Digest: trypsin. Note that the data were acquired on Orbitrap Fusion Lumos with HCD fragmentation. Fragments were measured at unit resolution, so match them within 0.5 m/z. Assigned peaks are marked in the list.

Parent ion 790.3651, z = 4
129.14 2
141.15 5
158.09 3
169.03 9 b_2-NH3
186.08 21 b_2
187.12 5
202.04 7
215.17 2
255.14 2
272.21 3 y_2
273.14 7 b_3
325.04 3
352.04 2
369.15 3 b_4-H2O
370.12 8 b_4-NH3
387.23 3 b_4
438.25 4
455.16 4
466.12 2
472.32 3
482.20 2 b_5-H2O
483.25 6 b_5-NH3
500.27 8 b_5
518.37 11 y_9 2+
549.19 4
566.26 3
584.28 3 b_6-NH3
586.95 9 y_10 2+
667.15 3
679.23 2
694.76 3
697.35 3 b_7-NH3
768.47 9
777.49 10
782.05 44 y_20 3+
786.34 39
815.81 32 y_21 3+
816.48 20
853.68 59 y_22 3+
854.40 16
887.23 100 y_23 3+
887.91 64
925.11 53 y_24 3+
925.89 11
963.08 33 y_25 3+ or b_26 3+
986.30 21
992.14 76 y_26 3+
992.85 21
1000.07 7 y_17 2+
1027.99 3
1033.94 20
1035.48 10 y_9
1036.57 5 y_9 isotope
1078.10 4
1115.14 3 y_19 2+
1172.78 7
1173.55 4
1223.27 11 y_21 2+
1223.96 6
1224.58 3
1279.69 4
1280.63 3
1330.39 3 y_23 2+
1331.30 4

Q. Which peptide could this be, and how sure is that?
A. ANSNLTLTDTEHENTETDHPSSLQNHPR (99%)

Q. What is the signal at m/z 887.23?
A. The peak at m/z 887.23 is the ion y_23 3+, which here means the last 23 residues (TLTDTEHENTETDHPSSLQNHPR), charge 3+.

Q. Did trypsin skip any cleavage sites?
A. None were missed.

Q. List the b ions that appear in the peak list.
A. b2, b3, b4 and b5.

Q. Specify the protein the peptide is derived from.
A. Teneurin-4 (Tenm4, Q3UHK6), residues 148 to 175.